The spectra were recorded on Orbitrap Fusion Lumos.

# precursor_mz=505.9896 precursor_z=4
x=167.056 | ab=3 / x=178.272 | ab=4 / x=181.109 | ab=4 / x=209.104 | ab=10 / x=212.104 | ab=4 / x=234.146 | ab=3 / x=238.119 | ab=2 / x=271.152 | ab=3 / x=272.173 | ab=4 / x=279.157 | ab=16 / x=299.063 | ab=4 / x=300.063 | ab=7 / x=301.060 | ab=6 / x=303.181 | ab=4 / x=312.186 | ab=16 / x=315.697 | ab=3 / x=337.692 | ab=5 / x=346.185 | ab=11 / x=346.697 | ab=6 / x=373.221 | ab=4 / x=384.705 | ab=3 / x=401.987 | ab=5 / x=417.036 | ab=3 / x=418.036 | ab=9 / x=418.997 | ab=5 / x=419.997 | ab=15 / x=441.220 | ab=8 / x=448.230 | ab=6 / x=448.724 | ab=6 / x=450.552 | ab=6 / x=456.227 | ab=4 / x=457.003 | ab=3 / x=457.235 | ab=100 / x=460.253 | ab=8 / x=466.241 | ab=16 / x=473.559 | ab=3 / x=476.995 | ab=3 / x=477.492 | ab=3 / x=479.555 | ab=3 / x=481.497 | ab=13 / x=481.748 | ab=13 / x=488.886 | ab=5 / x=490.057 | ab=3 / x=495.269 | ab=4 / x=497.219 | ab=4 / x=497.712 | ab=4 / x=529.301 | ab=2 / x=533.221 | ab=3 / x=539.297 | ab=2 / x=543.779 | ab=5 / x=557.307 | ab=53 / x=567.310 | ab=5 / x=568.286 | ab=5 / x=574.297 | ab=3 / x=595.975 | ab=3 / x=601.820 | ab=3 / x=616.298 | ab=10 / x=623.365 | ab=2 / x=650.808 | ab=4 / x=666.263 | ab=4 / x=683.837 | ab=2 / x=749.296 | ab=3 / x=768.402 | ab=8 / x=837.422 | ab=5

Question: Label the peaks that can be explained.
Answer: 272.173 (y2 +PR), 373.221 (y3 +T), 460.253 (y4 +S), 557.307 (y5 +P), 279.157 (y5++), 768.402 (y7 +PN), 384.705 (y7++), 616.298 (y11++), 209.104 (b2 +HA), 495.269 (b5 +TGK), 623.365 (b6 +K), 312.186 (b6++), 543.779 (b10++), 488.886 (b13+++ +S[+79.9663]PN), 539.297 (y5-H2O), 837.422 (y8-H3PO4), 567.310 (y11-H3PO4++), 650.808 (y12-H3PO4++), 303.181 (b6-H2O++), 346.697 (b7-H3PO4++), 683.837 (b13-H3PO4++), 181.109 (a2), 481.497 (p-H3PO4++++), 481.748 (p-H3PO4++++ 13C)

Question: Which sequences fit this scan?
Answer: HATGKKS[+79.9663]PAKS[+79.9663]PNPSTPR
P(correct): 0.99
Runners-up: none